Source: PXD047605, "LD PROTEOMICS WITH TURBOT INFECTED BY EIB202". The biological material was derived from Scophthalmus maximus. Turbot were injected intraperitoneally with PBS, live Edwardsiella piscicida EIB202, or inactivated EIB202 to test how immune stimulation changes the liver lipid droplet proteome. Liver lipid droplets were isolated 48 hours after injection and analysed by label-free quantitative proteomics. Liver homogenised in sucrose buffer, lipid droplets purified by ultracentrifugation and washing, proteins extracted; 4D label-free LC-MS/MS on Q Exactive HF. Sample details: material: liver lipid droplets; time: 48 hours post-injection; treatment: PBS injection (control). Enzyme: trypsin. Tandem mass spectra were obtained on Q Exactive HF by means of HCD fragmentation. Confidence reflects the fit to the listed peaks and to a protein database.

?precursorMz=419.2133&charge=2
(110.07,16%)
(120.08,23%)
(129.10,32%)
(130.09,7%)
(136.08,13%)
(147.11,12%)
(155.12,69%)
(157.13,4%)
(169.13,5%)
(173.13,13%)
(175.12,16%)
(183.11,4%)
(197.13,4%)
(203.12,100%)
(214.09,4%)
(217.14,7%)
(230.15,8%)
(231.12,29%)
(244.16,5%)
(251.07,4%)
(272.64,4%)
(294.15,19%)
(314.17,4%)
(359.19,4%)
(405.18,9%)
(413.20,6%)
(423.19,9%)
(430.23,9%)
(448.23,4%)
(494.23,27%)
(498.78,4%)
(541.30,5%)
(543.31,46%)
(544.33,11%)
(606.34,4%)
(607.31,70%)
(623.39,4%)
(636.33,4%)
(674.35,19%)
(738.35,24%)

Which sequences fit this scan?
VMLAEM(+15.99)K
Estimated probability: 99%

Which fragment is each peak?
y1-H2O = 129.10, y1-NH3 = 130.09, y1 = 147.11, a2 = 203.12, y2-CH4SO = 230.15, b2 = 231.12, y2 = 294.15, internal LAE = 314.17, y3-CH4SO = 359.19, y3-H2O = 405.18, y3 = 423.19, y4 = 494.23, y5-CH4SO = 543.31, y5 = 607.31, y6-CH4SO = 674.35, y6 = 738.35